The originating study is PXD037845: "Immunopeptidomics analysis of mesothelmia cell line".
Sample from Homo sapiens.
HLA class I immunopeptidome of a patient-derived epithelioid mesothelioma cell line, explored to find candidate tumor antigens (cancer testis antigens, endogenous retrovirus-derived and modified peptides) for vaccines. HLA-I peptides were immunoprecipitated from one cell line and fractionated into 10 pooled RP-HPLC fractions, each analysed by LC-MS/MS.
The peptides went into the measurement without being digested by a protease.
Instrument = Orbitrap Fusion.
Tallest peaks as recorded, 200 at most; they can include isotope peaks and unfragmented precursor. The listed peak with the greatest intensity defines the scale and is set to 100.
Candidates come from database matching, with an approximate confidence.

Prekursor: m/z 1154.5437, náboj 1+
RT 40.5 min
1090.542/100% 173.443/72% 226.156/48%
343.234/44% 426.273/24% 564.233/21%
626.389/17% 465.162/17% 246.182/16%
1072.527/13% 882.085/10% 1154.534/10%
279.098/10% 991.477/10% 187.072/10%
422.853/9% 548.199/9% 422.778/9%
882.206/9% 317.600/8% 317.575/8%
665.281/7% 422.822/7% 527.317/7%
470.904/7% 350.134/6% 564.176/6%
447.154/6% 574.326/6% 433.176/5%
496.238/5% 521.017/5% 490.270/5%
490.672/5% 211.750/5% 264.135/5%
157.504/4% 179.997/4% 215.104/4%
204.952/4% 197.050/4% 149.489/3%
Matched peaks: b(2) (187.072); y(2) (246.182); y(3) (343.234); b(3) (350.134); y(4)-CH4SO (426.273); b(4) (465.162); y(4) (490.270); y(5)-CH4SO (527.317); b(5) (564.233); y(6)-CH4SO (626.389); b(6) (665.281); precursor-CH4SO (1090.542)
Ranking:
1. GEYDVTM[+15.9949]PKV: 99%
Mods: oxidation on M7
Formula: C50H79N11O18S
Calculated mass: 1153.5325 Da
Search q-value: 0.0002
Protein match: Neuroblast differentiation-associated protein AHNAK (AHNAK, Q09666)
Protein positions: 834-843
Neutral mass: 1153.536 Da
Order taken from the database: G1-E2, K9-V10